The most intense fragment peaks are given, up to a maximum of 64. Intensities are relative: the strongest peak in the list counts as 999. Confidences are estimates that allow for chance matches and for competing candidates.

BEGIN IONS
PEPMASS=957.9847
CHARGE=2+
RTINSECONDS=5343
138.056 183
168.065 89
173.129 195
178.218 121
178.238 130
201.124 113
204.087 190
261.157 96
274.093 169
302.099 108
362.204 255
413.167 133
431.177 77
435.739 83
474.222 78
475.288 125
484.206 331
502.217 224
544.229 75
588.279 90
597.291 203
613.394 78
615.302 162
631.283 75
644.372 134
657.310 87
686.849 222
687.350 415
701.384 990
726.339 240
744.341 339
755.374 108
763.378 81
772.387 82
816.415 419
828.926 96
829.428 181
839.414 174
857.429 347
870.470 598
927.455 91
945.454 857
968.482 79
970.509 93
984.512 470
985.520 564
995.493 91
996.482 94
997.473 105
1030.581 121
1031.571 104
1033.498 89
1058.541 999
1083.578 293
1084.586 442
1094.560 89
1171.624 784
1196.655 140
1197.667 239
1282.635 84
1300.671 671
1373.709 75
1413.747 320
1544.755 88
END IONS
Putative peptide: SLDDALELIEDPELTNK, confident
Mods: none; Monoisotopic mass: 1913.9470 Da; Matched intensity: 58%; Backbone bonds with an ion: 12 of 16; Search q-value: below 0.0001; Observed mass: 1913.955 Da; Order not shown by the fragments: S1-L2, P12-E13, N16-K17
Fragment annotation: 173.129 -> a2 | 201.124 -> b2 | 261.157 -> y2 | 302.099 -> int. DDA | 362.204 -> y3 | 413.167 -> b4-H2O | 431.177 -> b4 | 474.222 -> a5 | 475.288 -> y4 | 484.206 -> b5-H2O | 502.217 -> b5 | 597.291 -> b6-H2O | 615.302 -> b6 | 701.384 -> y6 | 726.339 -> b7-H2O | 744.341 -> b7 | 816.415 -> y7 | 829.428 -> a8 | 839.414 -> b8-H2O | 857.429 -> b8 | 927.455 -> y8-H2O | 945.454 -> y8 | 970.509 -> b9 | 1058.541 -> y9 | 1171.624 -> y10 | 1300.671 -> y11 | 1413.747 -> y12
Probably mixed in: FGSPAQSQTQLNLSTLLVNPEGPTLTR [z=3] - 588.279 -> b6 | 644.372 -> y6 | 870.470 -> y8 | 984.512 -> y9 | 1083.578 -> y10

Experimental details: Enzyme used for proteolysis: trypsin. Tandem mass spectra were obtained on Orbitrap Fusion Lumos by means of HCD fragmentation.